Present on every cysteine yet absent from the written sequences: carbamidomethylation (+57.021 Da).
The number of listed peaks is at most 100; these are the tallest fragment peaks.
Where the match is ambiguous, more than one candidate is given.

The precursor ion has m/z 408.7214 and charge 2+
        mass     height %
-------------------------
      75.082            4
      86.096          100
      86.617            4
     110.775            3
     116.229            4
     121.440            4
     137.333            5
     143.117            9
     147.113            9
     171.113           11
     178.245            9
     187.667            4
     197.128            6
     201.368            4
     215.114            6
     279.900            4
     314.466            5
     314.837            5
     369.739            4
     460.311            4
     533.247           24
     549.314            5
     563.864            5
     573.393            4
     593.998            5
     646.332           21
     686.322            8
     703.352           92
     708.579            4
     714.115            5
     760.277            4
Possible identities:
1) IGWQGAGK, highly likely
Chemical formula: C37H57N11O10
Bond coverage: 3 of 7
Protein match: Uncharacterized protein (CUB97_07150, A0A2M8M9X4)
Measured neutral mass: 815.428 Da
Stretches of unproven order: W3-G7
Matched peaks:
mz,ion
86.096,Imm-L/I
703.352,y7
646.332,y6
171.113,b2
147.113,y1
143.117,a2
686.322,y7-NH3

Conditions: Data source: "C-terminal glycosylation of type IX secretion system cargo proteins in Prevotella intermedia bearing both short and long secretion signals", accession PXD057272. The sample was taken from Prevotella intermedia ATCC 25611 = DSM 20706. Sample conditions: strain: ATCC 25611; medium: brain-heart infusion and tryptic soy broth with hemin, vitamin K and cysteine; time: 24 h growth. The peptides come from proteins digested with trypsin. Instrument used: Orbitrap Fusion Lumos.